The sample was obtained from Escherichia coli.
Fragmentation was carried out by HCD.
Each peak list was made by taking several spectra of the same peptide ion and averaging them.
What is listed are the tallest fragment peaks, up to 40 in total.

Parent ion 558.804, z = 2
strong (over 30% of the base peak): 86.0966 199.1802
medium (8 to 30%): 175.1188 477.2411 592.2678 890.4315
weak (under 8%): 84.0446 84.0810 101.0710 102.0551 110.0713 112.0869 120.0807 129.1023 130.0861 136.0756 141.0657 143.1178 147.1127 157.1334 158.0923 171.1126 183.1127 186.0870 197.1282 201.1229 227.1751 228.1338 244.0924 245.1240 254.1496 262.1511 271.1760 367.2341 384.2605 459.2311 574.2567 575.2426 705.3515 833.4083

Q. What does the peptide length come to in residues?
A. 12 residues in total.

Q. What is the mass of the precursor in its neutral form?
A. Result 1115.593 Da; calc: (m/z − 1.00728) × 2.

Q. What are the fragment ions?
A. 175.12 (y1); 262.15 (y2); 477.24 (y5); 592.27 (y6); 705.35 (y7); 833.41 (y9); 890.43 (y10); 227.18 (b2); 158.09 (y1-NH3); 245.12 (y2-NH3); 459.23 (y5-H2O); 574.26 (y6-H2O); 575.24 (y6-NH3); 199.18 (a2); 143.12 (int. LG-CO); 171.11 (int. LG); 186.09 (int. GGA); 228.13 (int. LGG); 86.10 (imm(L/I)); 112.09 (imm(R-NH3))

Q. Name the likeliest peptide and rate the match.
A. LLGGALN[Deamidated]GSASR
Est. probability: 99%
Alternative assignments: none in contention